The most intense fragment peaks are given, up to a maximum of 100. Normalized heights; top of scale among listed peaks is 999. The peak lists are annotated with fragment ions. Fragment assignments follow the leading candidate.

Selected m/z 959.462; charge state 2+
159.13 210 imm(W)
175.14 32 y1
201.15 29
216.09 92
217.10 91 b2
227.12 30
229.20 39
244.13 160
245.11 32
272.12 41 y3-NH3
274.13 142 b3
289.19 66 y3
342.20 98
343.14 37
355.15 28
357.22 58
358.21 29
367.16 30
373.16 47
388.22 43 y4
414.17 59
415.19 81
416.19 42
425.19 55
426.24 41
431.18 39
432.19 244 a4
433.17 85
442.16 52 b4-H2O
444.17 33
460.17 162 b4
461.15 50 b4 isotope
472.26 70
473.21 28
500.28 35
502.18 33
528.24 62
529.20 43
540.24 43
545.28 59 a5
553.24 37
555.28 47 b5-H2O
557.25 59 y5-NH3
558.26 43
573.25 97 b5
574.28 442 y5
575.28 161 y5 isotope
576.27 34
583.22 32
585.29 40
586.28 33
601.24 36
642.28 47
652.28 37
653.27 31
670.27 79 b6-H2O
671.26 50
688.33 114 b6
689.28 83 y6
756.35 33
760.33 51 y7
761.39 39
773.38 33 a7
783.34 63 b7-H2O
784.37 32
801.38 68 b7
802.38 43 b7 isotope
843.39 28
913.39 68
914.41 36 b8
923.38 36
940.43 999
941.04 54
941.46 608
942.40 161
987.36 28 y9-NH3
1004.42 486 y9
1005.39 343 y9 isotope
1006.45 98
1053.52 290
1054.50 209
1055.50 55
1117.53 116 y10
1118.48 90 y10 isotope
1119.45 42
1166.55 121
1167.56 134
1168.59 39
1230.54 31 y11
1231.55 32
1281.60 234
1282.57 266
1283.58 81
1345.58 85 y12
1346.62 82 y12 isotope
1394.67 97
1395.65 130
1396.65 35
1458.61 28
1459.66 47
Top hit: SEGWIDIIPM(+15.99)ADWVGGR - 99%
Formula: C86H128N22O26S
Calculated mass: 1916.9091 Da
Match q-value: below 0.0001
Protein match: Glucose-6-phosphate isomerase (pgi, Q10XI2)
Protein positions: 222-238
Taxon: Trichodesmium erythraeum
Observed mass: 1916.909 Da
Order not fixed by the main ion series: S1-E2, P9-M10

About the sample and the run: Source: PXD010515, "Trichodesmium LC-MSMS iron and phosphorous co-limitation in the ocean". Source species: Trichodesmium erythraeum IMS101. The peptides result from digestion with trypsin. Instrument = Orbitrap Fusion. Expect fragment mass errors of up to 0.5 m/z.